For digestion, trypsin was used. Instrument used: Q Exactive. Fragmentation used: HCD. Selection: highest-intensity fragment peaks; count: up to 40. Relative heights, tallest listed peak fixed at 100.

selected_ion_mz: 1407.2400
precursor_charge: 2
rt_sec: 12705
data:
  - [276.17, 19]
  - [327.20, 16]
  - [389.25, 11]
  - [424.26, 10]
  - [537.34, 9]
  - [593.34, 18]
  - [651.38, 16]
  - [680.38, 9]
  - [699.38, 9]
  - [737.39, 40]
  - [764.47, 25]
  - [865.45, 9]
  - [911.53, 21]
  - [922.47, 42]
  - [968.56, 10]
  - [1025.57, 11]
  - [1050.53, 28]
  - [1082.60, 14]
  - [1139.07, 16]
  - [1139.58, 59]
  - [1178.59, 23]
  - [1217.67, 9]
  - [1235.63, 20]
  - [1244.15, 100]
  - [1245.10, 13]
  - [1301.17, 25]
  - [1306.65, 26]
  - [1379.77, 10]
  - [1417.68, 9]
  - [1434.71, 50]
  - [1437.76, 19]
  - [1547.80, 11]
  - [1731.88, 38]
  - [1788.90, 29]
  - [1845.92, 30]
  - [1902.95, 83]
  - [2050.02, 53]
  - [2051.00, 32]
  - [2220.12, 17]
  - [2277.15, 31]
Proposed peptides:
1) VNPLGGLFGRGPTIQQQQGQGSGFITR: confident, 98%
Modifications: none; Precursor mass error: -2.8 ppm; Share of listed intensity explained: 38%; Bond coverage: 15 of 26; Observed mass: 2812.465 Da; Cleavage: one end was not made by the enzyme; Residues whose order the peaks leave open: V1-L4, G5-L7, F8-T13, T26-R27
Fragment assignments: 276.17 -> y2; 389.25 -> y3; 424.26 -> b4; 593.34 -> y5; 651.38 -> b7; 680.38 -> y6; 737.39 -> y7; 865.45 -> y8; 922.47 -> y9; 1050.53 -> y10; 1139.58 -> b23(2+); 1178.59 -> y11; 1306.65 -> y12; 1379.77 -> b14; 1417.68 -> y13-17; 1434.71 -> y13; 1547.80 -> y14